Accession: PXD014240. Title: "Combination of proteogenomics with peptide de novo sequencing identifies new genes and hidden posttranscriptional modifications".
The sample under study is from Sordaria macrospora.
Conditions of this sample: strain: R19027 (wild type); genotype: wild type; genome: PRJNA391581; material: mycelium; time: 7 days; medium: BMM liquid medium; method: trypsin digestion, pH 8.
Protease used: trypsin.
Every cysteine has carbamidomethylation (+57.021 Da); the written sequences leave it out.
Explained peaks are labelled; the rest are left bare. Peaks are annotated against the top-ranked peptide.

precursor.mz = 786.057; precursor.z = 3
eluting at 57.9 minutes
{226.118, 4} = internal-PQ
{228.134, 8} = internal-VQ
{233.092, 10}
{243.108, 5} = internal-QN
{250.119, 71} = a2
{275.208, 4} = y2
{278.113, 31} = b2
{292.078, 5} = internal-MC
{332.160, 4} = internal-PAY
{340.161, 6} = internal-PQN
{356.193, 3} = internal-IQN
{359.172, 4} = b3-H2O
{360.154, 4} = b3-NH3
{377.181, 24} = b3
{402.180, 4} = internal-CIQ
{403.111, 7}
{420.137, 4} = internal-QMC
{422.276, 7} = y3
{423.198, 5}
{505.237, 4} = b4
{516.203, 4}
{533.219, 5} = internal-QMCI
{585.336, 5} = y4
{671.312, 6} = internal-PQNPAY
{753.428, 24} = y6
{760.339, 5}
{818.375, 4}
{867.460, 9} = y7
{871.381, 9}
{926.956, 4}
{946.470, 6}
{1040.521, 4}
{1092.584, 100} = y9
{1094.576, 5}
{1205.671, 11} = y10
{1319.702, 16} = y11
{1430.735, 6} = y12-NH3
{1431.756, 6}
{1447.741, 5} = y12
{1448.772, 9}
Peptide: NYVQMCIQNLPQNPAYFKK (0.99)
Mods: only the fixed ones | Molecular formula: C106H162N28O29S2 | Share of listed intensity explained: 83% | Bonds covered: 12 of 18 | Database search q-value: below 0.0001 | Protein's organism: Sordaria macrospora | Observed mass: 2355.149 Da | Order not shown by the fragments: N1-Y2, M5-I7, P11-Q12, P14-A15